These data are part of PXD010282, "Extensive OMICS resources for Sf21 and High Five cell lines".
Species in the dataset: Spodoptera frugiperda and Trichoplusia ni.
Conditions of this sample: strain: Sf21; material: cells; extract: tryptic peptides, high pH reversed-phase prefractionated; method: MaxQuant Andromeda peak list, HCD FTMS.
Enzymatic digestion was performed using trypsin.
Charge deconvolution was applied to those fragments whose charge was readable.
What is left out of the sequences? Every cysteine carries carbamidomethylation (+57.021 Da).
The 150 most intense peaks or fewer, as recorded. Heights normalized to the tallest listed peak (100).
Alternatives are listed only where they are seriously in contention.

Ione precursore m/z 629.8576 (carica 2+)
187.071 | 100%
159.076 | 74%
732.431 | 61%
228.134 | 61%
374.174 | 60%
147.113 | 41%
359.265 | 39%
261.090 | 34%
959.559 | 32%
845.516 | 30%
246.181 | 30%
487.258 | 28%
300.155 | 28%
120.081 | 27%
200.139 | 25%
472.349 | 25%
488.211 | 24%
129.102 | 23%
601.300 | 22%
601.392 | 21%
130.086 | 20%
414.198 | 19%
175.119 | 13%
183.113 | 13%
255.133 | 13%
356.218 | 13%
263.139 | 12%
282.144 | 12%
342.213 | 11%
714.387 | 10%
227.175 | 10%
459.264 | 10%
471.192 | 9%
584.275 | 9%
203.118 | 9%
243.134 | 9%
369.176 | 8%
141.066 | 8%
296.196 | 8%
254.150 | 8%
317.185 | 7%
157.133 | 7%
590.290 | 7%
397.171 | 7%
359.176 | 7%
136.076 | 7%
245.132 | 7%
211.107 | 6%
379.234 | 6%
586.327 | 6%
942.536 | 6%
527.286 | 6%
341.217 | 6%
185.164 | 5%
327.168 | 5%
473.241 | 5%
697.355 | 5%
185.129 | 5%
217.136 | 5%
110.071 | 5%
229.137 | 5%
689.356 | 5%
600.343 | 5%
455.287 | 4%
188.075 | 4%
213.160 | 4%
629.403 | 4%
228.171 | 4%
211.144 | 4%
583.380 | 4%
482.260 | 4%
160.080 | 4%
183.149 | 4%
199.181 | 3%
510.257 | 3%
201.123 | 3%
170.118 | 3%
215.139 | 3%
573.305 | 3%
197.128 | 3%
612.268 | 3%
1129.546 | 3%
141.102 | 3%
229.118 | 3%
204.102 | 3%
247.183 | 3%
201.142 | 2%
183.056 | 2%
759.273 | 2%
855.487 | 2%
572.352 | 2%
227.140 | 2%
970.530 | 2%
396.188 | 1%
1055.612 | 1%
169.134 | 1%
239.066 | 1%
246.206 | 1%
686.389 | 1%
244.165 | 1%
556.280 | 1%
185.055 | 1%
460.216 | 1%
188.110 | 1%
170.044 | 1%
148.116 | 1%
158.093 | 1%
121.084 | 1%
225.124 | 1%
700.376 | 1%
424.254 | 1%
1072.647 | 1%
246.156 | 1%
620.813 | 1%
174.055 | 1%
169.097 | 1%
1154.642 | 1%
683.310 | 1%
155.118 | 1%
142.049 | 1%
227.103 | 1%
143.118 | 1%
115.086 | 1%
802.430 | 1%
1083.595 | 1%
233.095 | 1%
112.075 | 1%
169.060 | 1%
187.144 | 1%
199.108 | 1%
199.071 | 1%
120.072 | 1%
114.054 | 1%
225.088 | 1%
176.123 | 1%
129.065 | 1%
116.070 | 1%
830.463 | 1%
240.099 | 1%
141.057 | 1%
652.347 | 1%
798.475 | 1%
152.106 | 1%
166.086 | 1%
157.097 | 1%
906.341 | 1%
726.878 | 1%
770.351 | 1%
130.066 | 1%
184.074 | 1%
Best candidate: DALNIMEILVK 99%
Mods: none
Elemental formula: C56H99N13O17S
Calculated mass: 1257.7003 Da
Share of listed intensity explained: 70%
Bonds covered: 9 of 10
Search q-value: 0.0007
Neutral mass: 1257.701 Da
Order not shown by the fragments: D1-A2
Explained peaks: y1-H2O+ (129.10), y1-NH3+ (130.09), y1+ (147.11), y1+ 13C (148.12), int. AL-CO (157.13), a2+ (159.08), a2+ 13C (160.08), b2-H2O+ (169.06), int. AL (185.13), int. LV-CO (185.16), b2+ (187.07), b2+ 13C (188.08), int. IL-CO (199.18), int. LN-CO (200.14), int. LN-CO 13C (201.14), int. LV (213.16), int. EI-CO (215.14), int. IM-CO (217.14), int. EI-H2O (225.12), int. IL (227.18), int. LN (228.13), y2-H2O+ (228.17), int. LN 13C (229.14), int. ME-CO (233.10), int. EI (243.13), int. IM (245.13), y2+ (246.18), y2+ 13C (247.18), int. ME (261.09), b3-H2O+ (282.14), b3+ (300.16), int. LNI (341.22), int. EIL (356.22), int. NIM (359.18), y3+ (359.27), int. IME (374.17), b4-H2O+ (396.19), b4-NH3+ (397.17), b4+ (414.20), int. EILV (455.29), y4+ (472.35), int. IMEI (487.26), b5-NH3+ (510.26), b5+ (527.29), y5-H2O+ (583.38), y5+ (601.39), y6+ (732.43), y7+ (845.52), y8-NH3+ (942.54), y8+ (959.56), y9-NH3+ (1055.61), y9+ (1072.65)